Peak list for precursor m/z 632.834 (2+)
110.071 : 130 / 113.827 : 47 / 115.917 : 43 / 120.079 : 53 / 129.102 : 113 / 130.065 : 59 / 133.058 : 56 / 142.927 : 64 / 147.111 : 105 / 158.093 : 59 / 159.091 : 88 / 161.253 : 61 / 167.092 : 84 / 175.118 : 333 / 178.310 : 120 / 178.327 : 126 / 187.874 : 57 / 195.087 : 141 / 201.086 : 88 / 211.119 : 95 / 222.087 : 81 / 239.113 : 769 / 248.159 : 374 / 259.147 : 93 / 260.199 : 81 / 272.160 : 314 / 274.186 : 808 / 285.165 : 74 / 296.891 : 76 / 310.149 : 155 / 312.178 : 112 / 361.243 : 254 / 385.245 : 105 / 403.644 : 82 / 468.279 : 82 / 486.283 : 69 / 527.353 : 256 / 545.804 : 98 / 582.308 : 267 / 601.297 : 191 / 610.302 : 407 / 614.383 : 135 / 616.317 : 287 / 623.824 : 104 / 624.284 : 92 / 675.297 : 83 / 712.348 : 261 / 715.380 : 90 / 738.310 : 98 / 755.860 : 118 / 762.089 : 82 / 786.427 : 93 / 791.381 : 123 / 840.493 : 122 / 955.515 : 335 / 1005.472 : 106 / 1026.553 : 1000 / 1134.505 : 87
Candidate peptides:
1) THADQANPLGLK (0.99)
Monoisotopic mass: 1263.6571 Da
Bonds covered: 7 of 11
Measured neutral mass: 1263.653 Da
Matched peaks:
imm H	110.071
y1-H2O	129.102
y1	147.111
a2	211.119
b2	239.113
y2	260.199
b3	310.149
y5	527.353
y11^2	582.308
prec-H2O^2	623.824
b7	738.310
y8	840.493
y9	955.515
b10	1005.472
y10	1026.553

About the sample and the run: Species listed for the study: Yarrowia lipolytica and Rhodotorula toruloides. Experimental condition: strain: IFO0880; material: cells; method: label-free data-dependent acquisition, Orbitrap Fusion Lumos. Protein cleavage by trypsin. Fragmented by HCD.